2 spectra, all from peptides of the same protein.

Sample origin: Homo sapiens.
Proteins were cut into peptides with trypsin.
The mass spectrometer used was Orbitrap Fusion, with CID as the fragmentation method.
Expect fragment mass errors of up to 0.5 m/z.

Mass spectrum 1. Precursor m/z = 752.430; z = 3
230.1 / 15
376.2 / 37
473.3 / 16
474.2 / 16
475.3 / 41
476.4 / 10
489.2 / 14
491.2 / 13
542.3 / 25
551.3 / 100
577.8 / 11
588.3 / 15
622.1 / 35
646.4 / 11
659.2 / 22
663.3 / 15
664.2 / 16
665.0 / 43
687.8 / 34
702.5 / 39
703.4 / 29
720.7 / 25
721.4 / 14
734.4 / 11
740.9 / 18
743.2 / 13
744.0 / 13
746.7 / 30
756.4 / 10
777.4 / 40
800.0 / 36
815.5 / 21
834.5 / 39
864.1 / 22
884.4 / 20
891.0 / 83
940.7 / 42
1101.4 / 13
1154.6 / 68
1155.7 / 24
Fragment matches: [(376.2, "y1"), (475.3, "y2"), (588.3, "y3"), (702.5, "y4"), (815.5, "y5"), (1154.6, "y8"), (577.8, "y8^2"), (756.4, "y9^2"), (800.0, "y10^2"), (864.1, "y11^2"), (622.1, "y12^3"), (665.0, "y13^3"), (1101.4, "b7"), (551.3, "b7^2"), (664.2, "b9^2"), (720.7, "b10^2"), (777.4, "b11^2"), (834.5, "b12^2"), (891.0, "b13^2"), (940.7, "b14^2"), (542.3, "b7-H2O^2"), (746.7, "prec-H2O^3"), (476.4, "y2 iso1"), (1155.7, "y8 iso1")]
Top candidate: FDEHQSK[+229.1629]PEILNLVK[+229.1629] - very strong, 99%

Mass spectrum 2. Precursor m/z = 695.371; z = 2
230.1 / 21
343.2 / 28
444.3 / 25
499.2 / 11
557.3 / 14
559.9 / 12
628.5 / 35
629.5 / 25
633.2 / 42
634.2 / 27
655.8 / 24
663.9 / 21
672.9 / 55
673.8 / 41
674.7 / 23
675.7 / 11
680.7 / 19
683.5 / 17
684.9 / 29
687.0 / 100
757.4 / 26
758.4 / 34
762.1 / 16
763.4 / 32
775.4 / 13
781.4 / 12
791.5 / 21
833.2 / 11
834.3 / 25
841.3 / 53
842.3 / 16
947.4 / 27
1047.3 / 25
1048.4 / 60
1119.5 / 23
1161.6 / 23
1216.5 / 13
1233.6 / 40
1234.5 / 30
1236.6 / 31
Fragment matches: [(633.2, "y5"), (833.2, "y7"), (1047.3, "y9"), (343.2, "b1"), (444.3, "b2"), (557.3, "b3"), (628.5, "b4"), (757.4, "b5")]
Top candidate: [+229.1629]-LTIAESNC[+57.0215]PR - very strong, 99%

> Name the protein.
Collagen alpha-3(VI) chain (COL6A3, P12111).